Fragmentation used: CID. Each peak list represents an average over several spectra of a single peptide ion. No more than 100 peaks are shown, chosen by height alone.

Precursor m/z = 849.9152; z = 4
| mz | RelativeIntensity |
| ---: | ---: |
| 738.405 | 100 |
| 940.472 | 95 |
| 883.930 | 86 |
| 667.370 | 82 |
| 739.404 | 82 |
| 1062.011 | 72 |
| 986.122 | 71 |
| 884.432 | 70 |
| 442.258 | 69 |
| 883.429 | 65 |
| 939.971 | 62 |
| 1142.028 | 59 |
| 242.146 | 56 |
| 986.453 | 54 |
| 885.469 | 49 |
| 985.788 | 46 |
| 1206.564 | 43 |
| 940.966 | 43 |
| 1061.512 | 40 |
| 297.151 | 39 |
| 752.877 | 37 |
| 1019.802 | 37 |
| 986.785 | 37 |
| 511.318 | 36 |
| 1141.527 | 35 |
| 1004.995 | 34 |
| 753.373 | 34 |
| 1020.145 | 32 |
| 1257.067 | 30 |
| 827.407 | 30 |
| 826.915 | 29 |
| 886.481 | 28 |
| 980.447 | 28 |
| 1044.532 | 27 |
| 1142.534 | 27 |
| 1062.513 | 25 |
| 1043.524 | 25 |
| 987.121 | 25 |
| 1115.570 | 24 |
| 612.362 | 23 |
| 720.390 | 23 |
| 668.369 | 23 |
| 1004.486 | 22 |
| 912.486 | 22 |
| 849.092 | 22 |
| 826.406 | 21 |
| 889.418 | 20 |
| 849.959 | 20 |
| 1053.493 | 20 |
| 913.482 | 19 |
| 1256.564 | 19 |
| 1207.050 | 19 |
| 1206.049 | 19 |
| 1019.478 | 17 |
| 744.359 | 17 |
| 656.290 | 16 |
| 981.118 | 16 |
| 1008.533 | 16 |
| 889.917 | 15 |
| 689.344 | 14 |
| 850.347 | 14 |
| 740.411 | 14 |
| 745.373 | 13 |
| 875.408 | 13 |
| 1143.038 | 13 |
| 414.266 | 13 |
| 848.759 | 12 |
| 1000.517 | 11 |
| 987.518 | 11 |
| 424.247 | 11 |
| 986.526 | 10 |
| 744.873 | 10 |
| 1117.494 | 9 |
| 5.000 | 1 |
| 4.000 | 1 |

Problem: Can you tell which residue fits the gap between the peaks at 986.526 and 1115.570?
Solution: gap=129.044; residue=glutamate (E); residue mass=129.043

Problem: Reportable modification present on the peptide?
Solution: Yes, report carbamidomethylation on C12.

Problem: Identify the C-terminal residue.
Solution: K = lysine.

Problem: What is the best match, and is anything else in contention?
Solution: LQVTPGAAFTEC[+57.0215]NELNFQGLYMYHTPLGPK (0.99)

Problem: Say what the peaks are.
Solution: 414.266 [y_4]; 511.318 [y_5 +P]; 612.362 [y_6 +T]; 912.486 [y_8 +YH]; 1043.524 [y_9 +M]; 752.877 [y_13²⁺]; 826.406 [y_14²⁺ +F]; 883.429 [y_15²⁺ +N]; 939.971 [y_16²⁺ +L]; 1004.486 [y_17²⁺ +E]; 1061.512 [y_18²⁺ +N]; 1141.527 [y_19²⁺ +C[+57.0215]]; 1206.049 [y_20²⁺ +E]; 1256.564 [y_21²⁺ +T]; 985.788 [y_26³⁺]; 1019.478 [y_27³⁺ +T]; 242.146 [b_2 +LQ]; 442.258 [b_4 +VT]; 667.370 [b_7 +PGA]; 738.405 [b_8 +A]; 885.469 [b_9 +F]; 986.526 [b_10 +T]; 1115.570 [b_11 +E]; 744.359 [y_13-NH3²⁺]; 424.247 [b_4-H2O]; 720.390 [b_8-H2O]; 297.151 [int. PGAA]; 668.369 [b_7 iso1]; 739.404 [b_8 iso1]; 740.411 [b_8 iso2]; 744.873 [y_13-NH3²⁺ iso1]; 745.373 [y_13-NH3²⁺ iso2]; 753.373 [y_13²⁺ iso1]; 826.915 [y_14²⁺ iso1]; 827.407 [y_14²⁺ iso2]; 883.930 [y_15²⁺ iso1]; 884.432 [y_15²⁺ iso2]; 886.481 [b_9 iso1]; 913.482 [y_8 iso1]; 940.472 [y_16²⁺ iso1]; 940.966 [y_16²⁺ iso2]; 986.122 [y_26³⁺ iso1]; 986.453 [y_26³⁺ iso2]; 986.785 [y_26³⁺ iso3]; 987.518 [b_10 iso1]; 1004.995 [y_17²⁺ iso1]; 1019.802 [y_27³⁺ iso1]; 1020.145 [y_27³⁺ iso2]; 1044.532 [y_9 iso1]; 1062.011 [y_18²⁺ iso1]; 1062.513 [y_18²⁺ iso2]; 1142.028 [y_19²⁺ iso1]; 1142.534 [y_19²⁺ iso2]; 1143.038 [y_19²⁺ iso3]; 1206.564 [y_20²⁺ iso1]; 1207.050 [y_20²⁺ iso2]; 1257.067 [y_21²⁺ iso1]

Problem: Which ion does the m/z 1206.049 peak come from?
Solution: m/z 1206.049 corresponds to y_20²⁺, i.e. the last 20 residues (ECNELNFQGLYMYHTPLGPK), charge 2+.

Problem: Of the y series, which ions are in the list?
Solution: y4, y5, y6, y8, y9, y13, y14, y15, y16, y17, y18, y19, y20, y21, y26 and y27.

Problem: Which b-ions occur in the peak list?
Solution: b2, b4, b7, b8, b9, b10 and b11.